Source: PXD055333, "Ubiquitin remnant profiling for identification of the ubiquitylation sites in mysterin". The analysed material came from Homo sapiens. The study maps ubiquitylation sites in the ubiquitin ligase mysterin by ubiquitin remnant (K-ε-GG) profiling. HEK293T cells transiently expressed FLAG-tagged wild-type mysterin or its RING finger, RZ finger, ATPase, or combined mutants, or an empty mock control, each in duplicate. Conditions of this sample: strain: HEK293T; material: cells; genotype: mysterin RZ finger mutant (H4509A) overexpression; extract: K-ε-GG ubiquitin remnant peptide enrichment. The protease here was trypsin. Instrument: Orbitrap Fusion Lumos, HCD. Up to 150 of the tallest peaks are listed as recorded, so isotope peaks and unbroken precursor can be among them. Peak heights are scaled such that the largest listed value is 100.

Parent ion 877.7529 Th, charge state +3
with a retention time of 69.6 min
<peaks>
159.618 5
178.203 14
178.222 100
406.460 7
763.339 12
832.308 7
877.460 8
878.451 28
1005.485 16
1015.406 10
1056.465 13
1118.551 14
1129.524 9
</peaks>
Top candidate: LHQEDNDYINASLIK[+114.0429]MEEAQR
Confidence: strong, 90%
Error: -1.0 ppm
Explained intensity: 25%
Cleavages seen: 5 of 20
Species: Homo sapiens
Residues whose order the peaks leave open: L1-Y8, I9-L13, M16-E18, A19-R21
Peak annotations:
763.339	y6+
1005.485	y7+
1015.406	b8+
1118.551	y8+
1129.524	b18++